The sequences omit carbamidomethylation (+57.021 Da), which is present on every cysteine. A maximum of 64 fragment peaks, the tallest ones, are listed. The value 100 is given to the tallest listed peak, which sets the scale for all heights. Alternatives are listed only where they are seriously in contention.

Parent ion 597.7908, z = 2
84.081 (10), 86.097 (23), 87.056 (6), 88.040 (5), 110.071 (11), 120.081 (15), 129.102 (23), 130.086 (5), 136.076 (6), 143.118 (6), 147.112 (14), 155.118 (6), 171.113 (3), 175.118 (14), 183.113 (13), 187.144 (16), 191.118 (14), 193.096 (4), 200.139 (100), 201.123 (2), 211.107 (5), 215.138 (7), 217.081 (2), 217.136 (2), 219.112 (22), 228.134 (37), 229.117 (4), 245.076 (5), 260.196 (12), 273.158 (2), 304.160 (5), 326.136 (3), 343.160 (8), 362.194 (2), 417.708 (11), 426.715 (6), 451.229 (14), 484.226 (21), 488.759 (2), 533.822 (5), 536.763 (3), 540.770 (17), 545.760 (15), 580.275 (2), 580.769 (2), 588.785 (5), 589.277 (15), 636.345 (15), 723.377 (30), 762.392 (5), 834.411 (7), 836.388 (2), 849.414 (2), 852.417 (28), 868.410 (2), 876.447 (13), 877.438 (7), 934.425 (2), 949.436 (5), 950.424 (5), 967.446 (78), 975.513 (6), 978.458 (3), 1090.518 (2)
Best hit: NLDESGKFER
Assignment confidence: confident, 99%
PTMs: none; Precursor mass error: -0.5 ppm; Share of listed intensity explained: 68%; Species: Nasonia vitripennis; Observed mass: 1193.567 Da
Peak annotations:
175.118: y1
304.160: y2
451.229: y3
636.345: y5
723.377: y6
362.194: y6++
852.417: y7
426.715: y7++
967.446: y8
484.226: y8++
540.770: y9++
228.134: b2
343.160: b3
834.411: y7-H2O
417.708: y7-H2O++
949.436: y8-H2O
950.424: y8-NH3
211.107: b2-NH3
326.136: b3-NH3
87.056: a1
200.139: a2
588.785: p-H2O++
589.277: p-NH3++
201.123: int(LD-CO)
217.081: int(ES)
229.117: int(LD)
245.076: int(DE)
84.081: immonium K-NH3
86.097: immonium L/I
88.040: immonium D
120.081: immonium F

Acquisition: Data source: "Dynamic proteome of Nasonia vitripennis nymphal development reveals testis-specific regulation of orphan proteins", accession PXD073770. Material from Nasonia vitripennis was analysed. Protease: trypsin. Acquired on Q Exactive HF.